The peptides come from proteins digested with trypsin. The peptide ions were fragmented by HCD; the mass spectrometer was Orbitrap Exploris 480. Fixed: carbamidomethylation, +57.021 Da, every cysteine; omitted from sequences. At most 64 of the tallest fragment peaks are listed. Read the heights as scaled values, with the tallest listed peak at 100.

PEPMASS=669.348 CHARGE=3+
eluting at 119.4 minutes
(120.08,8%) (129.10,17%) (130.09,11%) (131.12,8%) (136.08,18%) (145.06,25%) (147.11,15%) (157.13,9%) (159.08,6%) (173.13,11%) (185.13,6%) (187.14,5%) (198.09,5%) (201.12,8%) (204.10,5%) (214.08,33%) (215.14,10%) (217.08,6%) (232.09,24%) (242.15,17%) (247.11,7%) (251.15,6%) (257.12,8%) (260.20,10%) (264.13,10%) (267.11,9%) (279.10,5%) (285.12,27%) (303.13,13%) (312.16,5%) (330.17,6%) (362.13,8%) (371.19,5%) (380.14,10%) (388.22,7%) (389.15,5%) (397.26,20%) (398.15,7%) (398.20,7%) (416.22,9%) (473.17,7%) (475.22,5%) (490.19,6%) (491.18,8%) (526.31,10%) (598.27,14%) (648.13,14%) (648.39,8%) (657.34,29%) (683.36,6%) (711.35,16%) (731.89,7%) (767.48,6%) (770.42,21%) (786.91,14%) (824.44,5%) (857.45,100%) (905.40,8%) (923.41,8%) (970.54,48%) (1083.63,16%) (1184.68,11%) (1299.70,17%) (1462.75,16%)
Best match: SGSALQYDTLISLMEHLK
P(correct): 99%
Competing matches: none in contention
Mods: none; Molecular formula: C88H144N22O29S; Theoretical neutral mass: 2005.0190 Da; Share of listed intensity explained: 81%; Bonds covered: 15 of 17; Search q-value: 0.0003; Cleavage: one end was not made by the enzyme; Residues whose order the peaks leave open: S1-G2, M14-E15
Assigned peaks: {"y7": 857.45, "y8": 970.54, "b3-18": 214.08, "y5": 657.34, "b4-18": 285.12, "b2": 145.06, "b3": 232.09, "y6": 770.42, "y3": 397.26, "imm. Y": 136.08, "y11": 1299.70, "int(LQ)": 242.15, "y1-18": 129.10, "y12": 1462.75, "y9": 1083.63, "y1": 147.11, "y13-18^2": 786.91, "b4": 303.13, "int(IS-28)": 173.13, "y10": 1184.68, "y1-17": 130.09, "int(YDT)": 380.14, "y2": 260.20, "int(TL)": 215.14, "int(EH)": 267.11, "int(AL-28)": 157.13, "b5": 416.22, "int(IS)": 201.12, "b9": 923.41, "b9-18": 905.40, "int(YDT-18)": 362.13, "y12^2": 731.89, "b5-18": 398.20, "int(MEH)": 398.15, "a5": 388.22, "int(DT)": 217.08, "int(SA)": 159.08, "int(AL)": 185.13, "int(DTL)": 330.17, "int(HL)": 251.15, "int(DTL-18)": 312.16, "int(TL-28)": 187.14, "int(YD)": 279.10, "a3": 204.10}